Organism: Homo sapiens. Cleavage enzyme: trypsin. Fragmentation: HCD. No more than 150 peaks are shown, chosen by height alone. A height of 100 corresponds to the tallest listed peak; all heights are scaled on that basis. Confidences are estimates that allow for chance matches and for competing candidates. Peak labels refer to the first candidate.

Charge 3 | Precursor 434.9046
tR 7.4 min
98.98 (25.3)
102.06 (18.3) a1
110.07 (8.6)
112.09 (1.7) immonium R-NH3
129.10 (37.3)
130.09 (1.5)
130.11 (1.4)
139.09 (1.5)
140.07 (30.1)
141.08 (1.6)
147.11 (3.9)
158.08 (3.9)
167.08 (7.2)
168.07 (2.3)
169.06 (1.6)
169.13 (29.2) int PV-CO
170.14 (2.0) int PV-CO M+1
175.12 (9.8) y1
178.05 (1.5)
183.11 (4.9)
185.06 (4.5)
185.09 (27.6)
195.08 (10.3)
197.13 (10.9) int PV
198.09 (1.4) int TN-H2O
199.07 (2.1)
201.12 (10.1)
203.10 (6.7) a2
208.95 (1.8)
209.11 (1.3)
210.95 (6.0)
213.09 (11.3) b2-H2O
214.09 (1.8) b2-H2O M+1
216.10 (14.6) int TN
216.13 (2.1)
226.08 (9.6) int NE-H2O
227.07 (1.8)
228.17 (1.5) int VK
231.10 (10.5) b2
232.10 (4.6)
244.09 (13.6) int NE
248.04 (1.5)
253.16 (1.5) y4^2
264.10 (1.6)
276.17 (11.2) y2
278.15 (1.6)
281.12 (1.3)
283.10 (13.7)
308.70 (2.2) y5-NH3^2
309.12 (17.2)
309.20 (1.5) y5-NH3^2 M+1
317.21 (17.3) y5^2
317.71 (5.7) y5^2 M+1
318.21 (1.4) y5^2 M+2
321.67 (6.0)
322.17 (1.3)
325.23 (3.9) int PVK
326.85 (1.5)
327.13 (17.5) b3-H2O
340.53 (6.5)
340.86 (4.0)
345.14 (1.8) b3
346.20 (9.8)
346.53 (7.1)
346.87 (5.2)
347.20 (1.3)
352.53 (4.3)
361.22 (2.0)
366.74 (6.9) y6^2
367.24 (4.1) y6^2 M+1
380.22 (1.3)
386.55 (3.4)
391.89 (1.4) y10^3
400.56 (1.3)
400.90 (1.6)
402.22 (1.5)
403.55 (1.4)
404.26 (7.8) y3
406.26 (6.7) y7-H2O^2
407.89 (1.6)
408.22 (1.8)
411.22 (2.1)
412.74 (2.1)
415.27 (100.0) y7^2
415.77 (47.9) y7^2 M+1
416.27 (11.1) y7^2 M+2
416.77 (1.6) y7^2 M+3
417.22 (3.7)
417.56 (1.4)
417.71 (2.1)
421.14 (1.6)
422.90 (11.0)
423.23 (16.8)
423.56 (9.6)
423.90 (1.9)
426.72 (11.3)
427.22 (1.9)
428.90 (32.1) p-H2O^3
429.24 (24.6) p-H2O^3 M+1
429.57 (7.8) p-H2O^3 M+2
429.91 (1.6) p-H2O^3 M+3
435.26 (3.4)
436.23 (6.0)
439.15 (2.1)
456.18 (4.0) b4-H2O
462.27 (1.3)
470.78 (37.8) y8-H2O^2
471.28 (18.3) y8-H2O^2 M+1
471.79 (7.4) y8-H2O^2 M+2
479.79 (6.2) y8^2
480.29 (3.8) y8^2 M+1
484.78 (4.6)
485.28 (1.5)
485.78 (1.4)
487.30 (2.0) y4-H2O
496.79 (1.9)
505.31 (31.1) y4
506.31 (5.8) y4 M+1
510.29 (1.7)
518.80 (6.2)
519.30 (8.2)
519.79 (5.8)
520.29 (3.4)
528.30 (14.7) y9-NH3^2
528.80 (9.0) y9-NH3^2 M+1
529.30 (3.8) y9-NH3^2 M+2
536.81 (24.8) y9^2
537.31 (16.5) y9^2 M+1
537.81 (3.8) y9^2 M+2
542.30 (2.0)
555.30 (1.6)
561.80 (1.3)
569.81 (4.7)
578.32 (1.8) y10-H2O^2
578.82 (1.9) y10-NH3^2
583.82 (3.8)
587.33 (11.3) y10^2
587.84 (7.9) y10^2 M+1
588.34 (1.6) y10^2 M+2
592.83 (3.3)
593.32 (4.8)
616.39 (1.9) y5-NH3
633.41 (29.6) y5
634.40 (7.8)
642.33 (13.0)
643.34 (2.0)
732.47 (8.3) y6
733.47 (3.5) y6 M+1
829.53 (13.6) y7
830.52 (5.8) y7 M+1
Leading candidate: ETNEPVKTKTR
Est. probability: 99%
Mods: none | Calculated monoisotopic mass: 1301.6939 Da | Share of listed intensity explained: 61% | Species: Homo sapiens | Order taken from the database: none